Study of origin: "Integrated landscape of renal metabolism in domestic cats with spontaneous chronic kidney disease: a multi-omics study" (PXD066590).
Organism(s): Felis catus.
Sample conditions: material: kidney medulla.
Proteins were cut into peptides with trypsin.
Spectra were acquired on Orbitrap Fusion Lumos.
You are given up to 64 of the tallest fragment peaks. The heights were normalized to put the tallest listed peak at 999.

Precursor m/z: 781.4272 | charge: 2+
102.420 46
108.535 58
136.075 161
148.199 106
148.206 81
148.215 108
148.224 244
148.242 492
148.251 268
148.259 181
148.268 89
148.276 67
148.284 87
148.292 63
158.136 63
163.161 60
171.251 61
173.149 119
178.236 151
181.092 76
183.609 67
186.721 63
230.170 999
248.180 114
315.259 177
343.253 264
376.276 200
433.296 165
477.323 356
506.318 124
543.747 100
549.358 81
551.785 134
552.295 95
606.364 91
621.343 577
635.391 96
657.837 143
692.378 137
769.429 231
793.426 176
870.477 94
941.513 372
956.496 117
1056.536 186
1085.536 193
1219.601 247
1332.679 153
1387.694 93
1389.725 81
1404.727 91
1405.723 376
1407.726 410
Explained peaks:
m/z 376.276: y1
m/z 477.323: y2
m/z 606.364: y3
m/z 769.429: y4
m/z 870.477: y5
m/z 941.513: y6
m/z 1056.536: y7
m/z 1219.601: y8
m/z 343.253: b1
m/z 506.318: b2
m/z 621.343: b3
m/z 692.378: b4
m/z 793.426: b5
m/z 956.496: b6
m/z 1085.536: b7
m/z 315.259: a1
m/z 136.075: imm. Y
m/z 230.170: intact tag
ID: [TMT6plex]-LYDATYETK[TMT6plex]
Confidence: 99%
Mods: a TMT 6/10/11-plex tag on the N-terminus and a TMT 6/10/11-plex tag on K9; Elemental formula: C66[13C]8H114N12[15N]2O22; Theoretical neutral mass: 1560.8441 Da; Precursor mass error: -2.7 ppm; Intensity explained: 50%; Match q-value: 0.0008; Measured neutral mass: 1560.840 Da; Peptide ends: one end was not made by the enzyme; Residues whose order the peaks leave open: none